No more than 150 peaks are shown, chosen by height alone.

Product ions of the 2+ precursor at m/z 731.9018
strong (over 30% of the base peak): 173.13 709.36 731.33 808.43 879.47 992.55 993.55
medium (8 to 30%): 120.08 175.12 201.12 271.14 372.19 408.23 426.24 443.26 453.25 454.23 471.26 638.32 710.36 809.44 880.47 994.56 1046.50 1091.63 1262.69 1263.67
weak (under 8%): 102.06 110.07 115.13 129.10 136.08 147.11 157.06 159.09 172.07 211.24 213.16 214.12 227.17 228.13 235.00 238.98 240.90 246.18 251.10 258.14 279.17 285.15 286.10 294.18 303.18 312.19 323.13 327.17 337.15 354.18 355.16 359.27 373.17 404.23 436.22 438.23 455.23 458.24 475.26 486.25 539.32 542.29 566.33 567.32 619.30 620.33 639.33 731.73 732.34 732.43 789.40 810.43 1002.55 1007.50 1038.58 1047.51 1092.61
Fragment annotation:
- Imm-Y, 136.08
- int(GN), 172.07
- a(2), 173.13
- y(1), 175.12
- b(2), 201.12
- int(VL), 213.16
- int(NV), 214.12
- b(3), 258.14
- int(GNV), 271.14
- int(LGN), 285.15
- y(2), 303.18
- b(4)-H2O, 354.18
- b(4)-NH3, 355.16
- b(4), 372.19
- y(3), 404.23
- a(5), 443.26
- b(5)-H2O, 453.25
- b(5)-NH3, 454.23
- b(5)-NH3 isotope, 455.23
- y(4)-NH3, 458.24
- b(5), 471.26
- y(4), 475.26
- b(6)-H2O, 566.33
- b(6)-NH3, 567.32
- y(5), 638.32
- y(5) isotope, 639.33
- y(6), 709.36
- y(6) isotope, 710.36
- y(7), 808.43
- y(7) isotope, 809.44
- y(8), 879.47
- y(8) isotope, 880.47
- y(9), 992.55
- y(9) isotope, 993.55
- y(9) 2nd isotope, 994.56
- y(10), 1091.63
- y(12), 1262.69
Shortlist:
1. SLGNVLAVAYATQR 0.99
Modified residues: none | Mass error: -3.4 ppm | Explained intensity: 76% | Bonds covered: 12 of 13 | Source protein: Dipeptidyl peptidase 3 (DPP3, Q9NY33) | Location: 408-421 | Precursor neutral mass: 1461.789 Da | Order taken from the database: S1-L2

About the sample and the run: Sample origin: Homo sapiens. Recorded for this sample: run type: fraction series; strain: Hep3B; material: cells; health: hepatocellular carcinoma; method: Q Exactive, data-dependent LC-MS/MS; fraction: fraction 20. Fragment ions were generated by HCD.